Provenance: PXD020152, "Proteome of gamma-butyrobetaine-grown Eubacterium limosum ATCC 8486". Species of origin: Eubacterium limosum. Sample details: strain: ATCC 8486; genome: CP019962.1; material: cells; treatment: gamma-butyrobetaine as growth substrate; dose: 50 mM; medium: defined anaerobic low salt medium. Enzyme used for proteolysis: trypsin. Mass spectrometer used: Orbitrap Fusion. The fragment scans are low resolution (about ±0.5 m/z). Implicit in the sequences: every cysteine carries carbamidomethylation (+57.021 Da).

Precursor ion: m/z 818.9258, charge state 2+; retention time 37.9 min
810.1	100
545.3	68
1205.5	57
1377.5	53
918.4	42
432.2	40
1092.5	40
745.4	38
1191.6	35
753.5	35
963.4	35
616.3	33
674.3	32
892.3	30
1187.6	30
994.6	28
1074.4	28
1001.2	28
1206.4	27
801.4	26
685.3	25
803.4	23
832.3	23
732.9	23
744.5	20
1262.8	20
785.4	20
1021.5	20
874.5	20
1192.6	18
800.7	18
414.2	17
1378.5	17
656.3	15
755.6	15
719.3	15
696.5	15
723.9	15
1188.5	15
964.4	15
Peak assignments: y4 (432.2), y5 (545.3), y6 (616.3), y7 (745.4), y9 (963.4), y11 (1191.6), y14(2+) (732.9), b7 (674.3), b9 (892.3), b10 (1021.5), b11 (1092.5), b12 (1205.5), b14 (1377.5), b15(2+) (753.5), y4-H2O (414.2), y14-H2O(2+) (723.9), b7-H2O (656.3), b8-H2O (803.4), b11-H2O (1074.4), b12-H2O (1187.6), y12 or b13 (1262.8), prec-H2O(2+) (810.1), y9 iso1 (964.4), b12-H2O iso1 (1188.5), y11 iso1 (1192.6), b12 iso1 (1206.4), b14 iso1 (1378.5)
Matches:
1. TATTADLFAEALGDKL - high
Calculated mass: 1635.8356 Da; Precursor mass error: +0.9 ppm; Protein match: DUF4355 domain-containing protein (B2M23_00020, A0AAC9W1N4); Taxon: Eubacterium limosum; Order not fixed by the main ion series: T1-A2, T3-A5, D6-L7, F8-A9, G13-D14